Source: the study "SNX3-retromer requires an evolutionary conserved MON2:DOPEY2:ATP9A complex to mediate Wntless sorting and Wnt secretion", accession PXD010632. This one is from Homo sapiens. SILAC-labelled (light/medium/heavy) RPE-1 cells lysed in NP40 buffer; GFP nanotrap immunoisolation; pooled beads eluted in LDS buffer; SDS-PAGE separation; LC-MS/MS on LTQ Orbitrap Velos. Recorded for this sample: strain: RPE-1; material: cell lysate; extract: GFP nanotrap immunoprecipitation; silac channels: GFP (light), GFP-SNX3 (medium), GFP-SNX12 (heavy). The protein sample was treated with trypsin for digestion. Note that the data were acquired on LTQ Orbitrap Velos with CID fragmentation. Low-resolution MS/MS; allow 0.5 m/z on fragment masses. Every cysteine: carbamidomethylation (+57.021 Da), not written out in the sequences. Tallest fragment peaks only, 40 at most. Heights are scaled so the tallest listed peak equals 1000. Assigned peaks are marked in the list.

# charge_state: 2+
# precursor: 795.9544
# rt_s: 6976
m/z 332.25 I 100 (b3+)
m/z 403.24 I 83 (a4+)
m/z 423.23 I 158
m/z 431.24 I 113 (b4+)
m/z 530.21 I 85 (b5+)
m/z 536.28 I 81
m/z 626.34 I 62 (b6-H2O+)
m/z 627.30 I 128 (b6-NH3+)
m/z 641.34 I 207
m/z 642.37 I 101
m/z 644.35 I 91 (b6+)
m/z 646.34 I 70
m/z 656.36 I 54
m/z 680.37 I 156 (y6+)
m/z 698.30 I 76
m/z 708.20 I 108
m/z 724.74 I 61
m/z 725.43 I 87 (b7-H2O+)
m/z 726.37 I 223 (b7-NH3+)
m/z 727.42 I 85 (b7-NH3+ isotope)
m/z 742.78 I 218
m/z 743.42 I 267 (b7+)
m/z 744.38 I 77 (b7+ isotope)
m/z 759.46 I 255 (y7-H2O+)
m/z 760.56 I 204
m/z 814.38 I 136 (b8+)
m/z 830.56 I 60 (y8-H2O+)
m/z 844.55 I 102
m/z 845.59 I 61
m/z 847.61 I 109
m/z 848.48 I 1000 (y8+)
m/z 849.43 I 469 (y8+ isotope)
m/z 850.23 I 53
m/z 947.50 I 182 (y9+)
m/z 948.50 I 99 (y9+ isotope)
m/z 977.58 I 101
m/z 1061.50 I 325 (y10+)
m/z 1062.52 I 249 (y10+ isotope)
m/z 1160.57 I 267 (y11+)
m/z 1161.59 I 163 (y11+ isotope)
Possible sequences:
* SPFVVNVAPPLDLSK[Label:13C(6)15N(2)] (near certain)
PTMs: a heavy SILAC label on K15
Explained intensity: 73%
Bonds covered: 7 of 14
Species: Homo sapiens
Observed mass: 1589.894 Da
Order not shown by the fragments: S1-F3, P10-K15